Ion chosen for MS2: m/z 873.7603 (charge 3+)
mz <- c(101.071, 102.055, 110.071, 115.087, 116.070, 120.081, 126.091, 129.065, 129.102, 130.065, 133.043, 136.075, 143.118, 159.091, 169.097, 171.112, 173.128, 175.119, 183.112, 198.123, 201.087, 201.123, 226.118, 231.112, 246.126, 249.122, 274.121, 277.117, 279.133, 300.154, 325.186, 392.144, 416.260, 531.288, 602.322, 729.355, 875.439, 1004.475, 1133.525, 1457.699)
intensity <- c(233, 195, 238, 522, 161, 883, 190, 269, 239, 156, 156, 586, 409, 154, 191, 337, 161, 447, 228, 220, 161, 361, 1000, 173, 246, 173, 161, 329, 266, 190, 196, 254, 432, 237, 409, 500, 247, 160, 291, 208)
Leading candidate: VAEFEDIGTSIPQVEEC[Carbamidomethyl]IADLQR (prob. 0.90)
PTMs: carbamidomethylation on C17; Formula: C112H179N29O41S; Error: +2.2 ppm; Matched intensity: 48%; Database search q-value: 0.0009; Species: Brugia malayi; Residues the ladder does not order: V1-A2, F4-I11, P12-V14, C17-I18, L21-Q22
Matched peaks: 101.071 -> imm. Q; 102.055 -> imm. E; 120.081 -> imm. F; 133.043 -> imm. C(cam); 143.118 -> a2+; 171.112 -> b2+; 175.119 -> y1+; 300.154 -> b3+; 325.186 -> internal-PQV; 392.144 -> internal-FED; 416.260 -> y3+; 531.288 -> y4+; 602.322 -> y5+; 729.355 -> y12++; 875.439 -> y7+; 1004.475 -> y8+; 1133.525 -> y9+; 1457.699 -> y12+

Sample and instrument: In terms of species, the sample is from Brugia malayi. Sample conditions: material: microfilariae; time: microfilariae; treatment: PNGase F deglycosylation in 18O water; extract: total tryptic peptides (no enrichment). Proteins were cut into peptides with trypsin. Run on Q Exactive, fragmented with HCD.